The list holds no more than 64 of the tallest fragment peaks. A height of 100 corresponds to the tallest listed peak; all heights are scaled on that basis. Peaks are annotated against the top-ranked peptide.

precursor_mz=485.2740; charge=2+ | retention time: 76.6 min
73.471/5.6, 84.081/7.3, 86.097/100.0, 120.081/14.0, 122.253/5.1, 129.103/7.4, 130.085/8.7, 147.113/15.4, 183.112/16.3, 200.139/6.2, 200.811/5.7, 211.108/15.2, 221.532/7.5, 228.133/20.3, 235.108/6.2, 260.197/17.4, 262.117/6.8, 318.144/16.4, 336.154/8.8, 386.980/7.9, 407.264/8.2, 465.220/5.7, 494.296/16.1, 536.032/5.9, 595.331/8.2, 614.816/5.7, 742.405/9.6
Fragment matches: y1 at 147.113 | y2 at 260.197 | y3 at 407.264 | y4 at 494.296 | y6 at 742.405 | b2 at 228.133 | y1-H2O at 129.103 | y1-NH3 at 130.085 | b2-NH3 at 211.108 | a2 at 200.139 | internal SF at 235.108 | internal NF at 262.117 | internal FTS-H2O at 318.144 | internal FTS at 336.154 | immonium K-NH3 at 84.081 | immonium L/I at 86.097 | immonium F at 120.081
Peptide call: LNFTSFLK 99%
Molecular formula: C47H72N10O12 | Theoretical neutral mass: 968.5331 Da | Precursor mass error: +0.3 ppm | Share of listed intensity explained: 79% | Bond coverage: 5 of 7 | Residues whose order the peaks leave open: L1-N2, F3-T4

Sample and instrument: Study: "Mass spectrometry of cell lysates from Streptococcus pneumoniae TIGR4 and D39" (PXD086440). The study's record names Streptococcus pneumoniae TIGR4 and Streptococcus pneumoniae D39. Digestion of the proteins employed trypsin. Spectra were acquired on Q Exactive HF.